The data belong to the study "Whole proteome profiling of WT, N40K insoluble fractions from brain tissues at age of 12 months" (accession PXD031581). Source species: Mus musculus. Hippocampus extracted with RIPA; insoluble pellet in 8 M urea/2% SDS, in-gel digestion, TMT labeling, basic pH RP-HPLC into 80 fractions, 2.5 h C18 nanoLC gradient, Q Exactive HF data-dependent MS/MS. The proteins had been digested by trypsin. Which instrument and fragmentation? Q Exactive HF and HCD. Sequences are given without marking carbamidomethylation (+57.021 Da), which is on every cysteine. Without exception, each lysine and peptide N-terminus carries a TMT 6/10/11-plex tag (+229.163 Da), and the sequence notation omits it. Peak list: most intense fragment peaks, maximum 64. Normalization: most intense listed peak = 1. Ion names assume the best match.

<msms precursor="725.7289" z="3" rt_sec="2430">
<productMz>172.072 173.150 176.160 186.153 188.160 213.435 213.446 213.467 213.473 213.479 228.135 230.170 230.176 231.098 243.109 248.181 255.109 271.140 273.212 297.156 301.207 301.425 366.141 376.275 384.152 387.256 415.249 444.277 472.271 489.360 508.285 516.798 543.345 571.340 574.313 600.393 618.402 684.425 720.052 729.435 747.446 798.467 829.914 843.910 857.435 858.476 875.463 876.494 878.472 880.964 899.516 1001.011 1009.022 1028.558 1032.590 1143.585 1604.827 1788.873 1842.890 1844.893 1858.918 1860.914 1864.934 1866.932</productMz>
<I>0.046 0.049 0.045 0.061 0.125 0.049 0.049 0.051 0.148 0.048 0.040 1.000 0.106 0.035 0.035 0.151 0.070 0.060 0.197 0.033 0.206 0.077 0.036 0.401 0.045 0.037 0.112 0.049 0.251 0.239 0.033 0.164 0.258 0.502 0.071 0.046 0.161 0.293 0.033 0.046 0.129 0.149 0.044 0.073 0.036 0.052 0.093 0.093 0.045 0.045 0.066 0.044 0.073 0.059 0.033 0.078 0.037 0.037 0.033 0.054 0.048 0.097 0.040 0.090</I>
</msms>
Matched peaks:
y(1) +K 376.275
y(2) +I 489.360
y(3) +E 618.402
y(4) +E 747.446
y(5) +E 876.494
y(6) +R 1032.590
y(6)²⁺ 516.798
y(7)²⁺ +D 574.313
y(11) 1604.827
y(13)²⁺ +GV 880.964
b(1) +A 301.207
b(2) +N 415.249
b(3) +G 472.271
b(4) +V 571.340
b(5) +L 684.425
b(6) +N 798.467
b(7) +T 899.516
b(8) +E 1028.558
b(9) +D 1143.585
b(13)²⁺ 843.910
y(3)-H2O 600.393
y(4)-H2O 729.435
y(5)-H2O 858.476
y(6)-NH3²⁺ 508.285
a(1) 273.212
a(2) 387.256
a(3) 444.277
a(4) 543.345
p-NH3³⁺ 720.052
int NG 172.072
int LN 228.135
int TE 231.098
int NGV 271.140
cleaved tag 230.170
ID: ANGVLNTEDREEEIK
Est. probability: 99%
Chemical formula: C86[13C]8H157N23[15N]2O33
Precursor mass error: +2.9 ppm
Matched intensity: 73%
Backbone bonds with an ion: 14 of 14
Taxon: Mus musculus
Measured neutral mass: 2174.165 Da
Order not fixed by the main ion series: none